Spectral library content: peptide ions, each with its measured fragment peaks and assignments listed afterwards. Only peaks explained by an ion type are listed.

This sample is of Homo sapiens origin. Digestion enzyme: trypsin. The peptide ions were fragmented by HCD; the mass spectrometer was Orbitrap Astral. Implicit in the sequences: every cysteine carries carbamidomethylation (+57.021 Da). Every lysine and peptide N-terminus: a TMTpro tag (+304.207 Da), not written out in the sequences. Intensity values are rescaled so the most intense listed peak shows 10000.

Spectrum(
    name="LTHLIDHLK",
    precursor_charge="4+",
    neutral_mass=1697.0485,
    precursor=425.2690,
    peakList={110.071: (10000, "Imm-H"), 239.113: (633, "internal TH"), 253.094: (428, "internal DH"), 305.214: (767, "intact tag"), 328.704: (1914, "b3^2"), 351.238: (507, "y3^2"), 352.200: (491, "internal THL"), 385.248: (1143, "b4^2"), 390.305: (598, "a1"), 408.748: (1355, "y4^2"), 418.300: (2874, "b1"), 451.318: (7339, "y1"), 479.263: (1017, "internal HLID"), 499.305: (1847, "b6^2"), 519.346: (2559, "b2"), 521.836: (762, "y6^2"), 558.827: (455, "b7-H2O^2"), 564.401: (2627, "y2"), 567.830: (630, "b7^2"), 656.404: (1389, "b3"), 769.492: (386, "b4")}
)
Probability: 99%